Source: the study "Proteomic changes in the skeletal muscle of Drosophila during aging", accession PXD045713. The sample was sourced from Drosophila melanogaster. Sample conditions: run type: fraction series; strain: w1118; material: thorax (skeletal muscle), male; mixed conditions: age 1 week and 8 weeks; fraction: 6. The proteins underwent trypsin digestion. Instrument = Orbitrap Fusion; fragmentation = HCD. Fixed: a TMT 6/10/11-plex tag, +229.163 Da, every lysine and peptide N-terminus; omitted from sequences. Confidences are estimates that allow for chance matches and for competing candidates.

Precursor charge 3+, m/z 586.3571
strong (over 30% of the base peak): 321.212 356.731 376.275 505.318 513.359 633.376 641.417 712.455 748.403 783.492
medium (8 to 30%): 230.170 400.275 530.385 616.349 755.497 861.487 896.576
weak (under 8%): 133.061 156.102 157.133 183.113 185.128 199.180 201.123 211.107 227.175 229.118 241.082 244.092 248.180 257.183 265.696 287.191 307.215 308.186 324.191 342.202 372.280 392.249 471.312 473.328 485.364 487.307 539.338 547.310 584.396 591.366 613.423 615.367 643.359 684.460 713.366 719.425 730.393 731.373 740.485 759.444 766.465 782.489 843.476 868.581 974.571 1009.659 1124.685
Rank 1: GLLQAALLDQEK
ID confidence: 99%
Mods: only the fixed ones; Explained intensity: 83%; Bond coverage: 11 of 11; Source protein: Nuclear pore complex protein Nup214 (Nup214, Q9W1X4); Residues: 792-803; Species: Drosophila melanogaster
Peak annotations:
- b(6), 783.49
- b(5), 712.46
- b(4), 641.42
- y(4), 748.40
- y(1), 376.28
- b(3), 513.36
- y(2), 505.32
- y(3), 633.38
- b(7), 896.58
- y(3)-NH3, 616.35
- y(5), 861.49
- b(2), 400.28
- whole tag, 230.17
- a(6), 755.50
- y(3)-H2O^2+, 308.19
- a(5), 684.46
- y(6), 974.57
- y(2)-H2O, 487.31
- y(4)-NH3, 731.37
- int. LL-CO, 199.18
- y(4)-H2O, 730.39
- a(2), 372.28
- a(4), 613.42
- a(7), 868.58
- y(3)-H2O, 615.37
- int. DQ, 244.09
- a(3), 485.36
- b(1), 287.19
- b(9), 1124.69
- y(5)-H2O, 843.48
- int. LD, 229.12
- int. LL, 227.18
- int. AL-CO, 157.13
- int. LLD, 342.20
- int. AL, 185.13
- int. LD-CO, 201.12
- b(6)-NH3, 766.47
- b(8), 1009.66